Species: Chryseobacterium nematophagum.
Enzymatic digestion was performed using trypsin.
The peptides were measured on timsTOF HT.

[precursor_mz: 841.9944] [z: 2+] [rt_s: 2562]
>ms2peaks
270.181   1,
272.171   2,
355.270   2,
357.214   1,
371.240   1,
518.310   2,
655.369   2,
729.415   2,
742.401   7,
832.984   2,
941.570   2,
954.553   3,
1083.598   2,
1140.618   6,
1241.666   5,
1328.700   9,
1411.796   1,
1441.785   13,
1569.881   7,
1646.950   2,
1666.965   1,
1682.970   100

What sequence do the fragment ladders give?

Precursor m/z 841.9944, charge 2+, neutral mass 1681.974 Da.

We read the y series from the C-terminus, starting from water plus a proton (19.018):
y2 272.171: +253.153 = possibly P + R
y3 371.240: +99.069 = V
y4 518.310: +147.070 = F
y5 655.369: +137.059 = H
y6 742.401: +87.032 = S
y8 954.553: +212.152 = possibly L/I + V
y9 1083.598: +129.045 = E
y10 1140.618: +57.020 = G
y11 1241.666: +101.048 = T
y12 1328.700: +87.034 = S
y13 1441.785: +113.085 = L/I
y14 1569.881: +128.096 = K
MH+ - last y ion: 113.10 = L/I

b series | from N-terminus | start H+ (1.007):
b ion 355.270: +354.263 = a gap of unknown composition
b ion 729.415: +374.145 = a gap of unknown composition
b ion 941.570: +212.155 = possibly L/I + V
b ion 1411.796: +470.226 = a gap of unknown composition
Going from the last b ion to the whole peptide (MH+ minus water): 253.17 = a gap of unknown composition

That gives LKLSTGE[212.155]SHFV[253.153]; these steps do not settle the rest. I and L are not distinguished.

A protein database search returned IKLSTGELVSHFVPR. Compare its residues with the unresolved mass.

LV weighs 212.152, for the gap of 212.155.
PR weighs 253.154, for the gap of 253.153.
Total: 1681.952 Da calculated, 1681.974 Da from the precursor.

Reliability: 90%
Marked peaks:
m/z 272.17: y2+ +PR
m/z 371.24: y3+ +V
m/z 518.31: y4+ +F
m/z 655.37: y5+ +H
m/z 742.40: y6+ +S
m/z 954.55: y8+ +LV
m/z 1083.60: y9+ +E
m/z 1140.62: y10+ +G
m/z 1241.67: y11+ +T
m/z 1328.70: y12+ +S
m/z 1441.79: y13+ +L
m/z 1569.88: y14+ +K
m/z 355.27: b3+ +IKL
m/z 729.42: b7+
m/z 941.57: b9+ +LV
m/z 1411.80: b13+
m/z 832.98: precursor-H2O++
m/z 1682.97: precursor+